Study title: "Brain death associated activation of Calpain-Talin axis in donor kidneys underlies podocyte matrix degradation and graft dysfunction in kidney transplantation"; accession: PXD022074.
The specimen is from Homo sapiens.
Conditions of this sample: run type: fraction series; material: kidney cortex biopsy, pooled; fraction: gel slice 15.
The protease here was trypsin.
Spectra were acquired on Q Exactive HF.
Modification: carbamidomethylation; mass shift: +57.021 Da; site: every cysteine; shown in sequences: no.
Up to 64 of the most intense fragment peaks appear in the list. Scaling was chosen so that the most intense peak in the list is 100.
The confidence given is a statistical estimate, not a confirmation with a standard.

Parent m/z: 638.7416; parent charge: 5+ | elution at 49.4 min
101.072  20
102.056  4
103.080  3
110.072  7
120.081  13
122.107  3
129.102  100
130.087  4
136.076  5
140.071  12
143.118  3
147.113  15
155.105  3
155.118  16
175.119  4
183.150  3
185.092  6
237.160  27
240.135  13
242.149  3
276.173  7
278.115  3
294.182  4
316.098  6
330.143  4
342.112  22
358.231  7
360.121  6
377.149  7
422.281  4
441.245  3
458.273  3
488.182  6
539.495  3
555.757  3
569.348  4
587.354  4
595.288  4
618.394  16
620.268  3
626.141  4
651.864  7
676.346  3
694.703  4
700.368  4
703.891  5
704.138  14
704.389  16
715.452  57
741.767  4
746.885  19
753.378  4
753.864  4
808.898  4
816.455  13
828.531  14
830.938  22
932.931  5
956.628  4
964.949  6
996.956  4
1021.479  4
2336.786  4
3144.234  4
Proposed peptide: [Gln->pyro-Glu]-QTM[Oxidation]QVDEHARPQTTLEQLQKLPPVFKK (fairly high)
Modified residues: cyclisation to pyroglutamate on the N-terminus and oxidation on M3
Molecular formula: C141H229N39O43S
Monoisotopic mass: 3188.6652 Da
Mass error: +2.0 ppm
Matched intensity: 54%
Species: Homo sapiens
Order taken from the database: Q1-M3, V5-E16, L18-Q19, P23-V24, F25-K26
Assigned peaks: 129.102 -> y1-H2O | 715.452 -> y6 | 342.112 -> b3-H2O | 101.072 -> immonium Q | 618.394 -> y5 | 147.113 -> y1 | 828.531 -> y7 | 120.081 -> immonium F | 358.231 -> y6++ | 110.072 -> immonium H | 377.149 -> int. TM[Oxidation]Q | 488.182 -> b4 | 360.121 -> b3 | 185.092 -> a2 | 932.931 -> b16++ | 996.956 -> b17++ | 102.056 -> immonium E | 569.348 -> int. PPVFK | 956.628 -> y8 | 422.281 -> y3 | 294.182 -> int. PPV | 130.087 -> y1-NH3